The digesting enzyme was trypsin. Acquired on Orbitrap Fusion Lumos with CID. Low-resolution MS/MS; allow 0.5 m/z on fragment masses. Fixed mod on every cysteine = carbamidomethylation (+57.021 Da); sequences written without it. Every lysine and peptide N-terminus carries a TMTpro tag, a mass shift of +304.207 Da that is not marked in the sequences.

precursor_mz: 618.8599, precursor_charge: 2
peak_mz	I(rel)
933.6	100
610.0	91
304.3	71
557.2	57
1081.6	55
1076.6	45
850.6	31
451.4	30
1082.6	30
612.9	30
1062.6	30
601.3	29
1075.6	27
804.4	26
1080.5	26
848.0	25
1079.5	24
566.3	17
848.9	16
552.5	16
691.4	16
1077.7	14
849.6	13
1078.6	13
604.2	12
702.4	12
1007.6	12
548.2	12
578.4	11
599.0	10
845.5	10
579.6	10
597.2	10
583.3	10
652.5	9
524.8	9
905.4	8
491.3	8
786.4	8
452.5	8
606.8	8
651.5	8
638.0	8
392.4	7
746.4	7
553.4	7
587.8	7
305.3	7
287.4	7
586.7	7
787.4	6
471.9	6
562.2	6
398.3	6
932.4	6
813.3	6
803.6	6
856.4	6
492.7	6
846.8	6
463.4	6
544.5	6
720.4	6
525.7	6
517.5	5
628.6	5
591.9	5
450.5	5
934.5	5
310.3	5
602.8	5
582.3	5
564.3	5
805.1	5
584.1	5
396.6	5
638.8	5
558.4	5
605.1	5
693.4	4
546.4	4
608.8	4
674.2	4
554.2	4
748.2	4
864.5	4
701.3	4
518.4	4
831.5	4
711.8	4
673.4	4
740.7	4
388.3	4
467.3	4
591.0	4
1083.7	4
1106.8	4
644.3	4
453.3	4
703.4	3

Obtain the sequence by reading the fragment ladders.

The 2+ precursor at m/z 618.8599 corresponds to a neutral mass of 1235.705 Da.

Take water plus a proton (19.018) as the start and read the y series from the C-terminus:
y2 304.3: +285.3 = perhaps E + R, or V + W (order unknown)
y4 546.4: +242.1 = perhaps E + L/I, or N + Q (order unknown)
y6 746.4: +200.0 = perhaps A + E, or L/I + S, or T + V (order unknown)
y7 845.5: +99.1 = V
Step from the final y ion to the whole peptide (MH+): 391.2 = S with the terminal +304.21

b series (read from the N-terminus; start 1.007, a proton):
b? 491.3: +490.3 = perhaps W, or A + D, or E + G, or S + V, after taking off the terminal +304.21 (order unknown)
b? 578.4: +87.1 = S
b? 691.4: +113.0 = L/I
b? 804.4: +113.0 = L/I
b? 933.6: +129.2 = E
b? 1062.6: +129.0 = E
The whole peptide (MH+ - H2O) lies 156.1 above the last b ion, matching R

It matches SVSLLEER, which is 1235.705 Da by calculation. Note that the steps do not separate L from I.

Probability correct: 98%
Explained peaks: 304.3 [y2], 546.4 [y4], 746.4 [y6], 845.5 [y7], 491.3 [b2], 578.4 [b3], 691.4 [b4], 804.4 [b5], 933.6 [b6], 1062.6 [b7], 673.4 [b4-H2O], 786.4 [b5-H2O], 610.0 [precursor-H2O^2], 934.5 [b6 iso1]